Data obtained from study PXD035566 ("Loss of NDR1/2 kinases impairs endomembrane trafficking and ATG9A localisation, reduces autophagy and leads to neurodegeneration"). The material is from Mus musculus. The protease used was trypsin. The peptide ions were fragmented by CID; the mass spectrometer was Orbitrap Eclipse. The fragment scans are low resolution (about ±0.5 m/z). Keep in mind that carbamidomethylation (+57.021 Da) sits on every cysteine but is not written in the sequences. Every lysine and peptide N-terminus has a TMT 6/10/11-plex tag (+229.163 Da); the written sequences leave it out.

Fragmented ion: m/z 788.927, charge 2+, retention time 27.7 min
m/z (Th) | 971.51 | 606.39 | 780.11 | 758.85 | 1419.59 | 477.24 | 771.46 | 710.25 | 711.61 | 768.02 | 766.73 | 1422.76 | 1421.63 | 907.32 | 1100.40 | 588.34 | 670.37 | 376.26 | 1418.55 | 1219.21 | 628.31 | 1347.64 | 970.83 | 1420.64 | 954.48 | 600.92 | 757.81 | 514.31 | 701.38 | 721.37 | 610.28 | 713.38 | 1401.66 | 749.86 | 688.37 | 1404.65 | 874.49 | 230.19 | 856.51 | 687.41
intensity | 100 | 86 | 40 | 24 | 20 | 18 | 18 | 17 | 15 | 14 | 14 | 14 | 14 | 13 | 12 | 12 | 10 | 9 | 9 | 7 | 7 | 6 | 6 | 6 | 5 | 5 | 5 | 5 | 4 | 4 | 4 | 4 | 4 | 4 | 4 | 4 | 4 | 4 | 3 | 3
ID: FHRDADETK
Certainty: high
Close rivals: none
Mods: only the fixed ones
Chemical formula: C63[13C]8H111N17[15N]2O21
Matched intensity: 58%
Bonds covered: 7 of 8
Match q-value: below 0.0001
Protein's organism: Mus musculus
Order not shown by the fragments: D4-A5
Peak assignments: [(376.26, "y1+"), (477.24, "y2+"), (514.31, "b2+"), (588.34, "y3-H2O+"), (600.92, "y8++"), (606.39, "y3+"), (670.37, "b3+"), (721.37, "y4+"), (780.11, "p-H2O++"), (856.51, "b5+"), (907.32, "y6+"), (954.48, "b6-NH3+"), (971.51, "b6+"), (1100.40, "b7+")]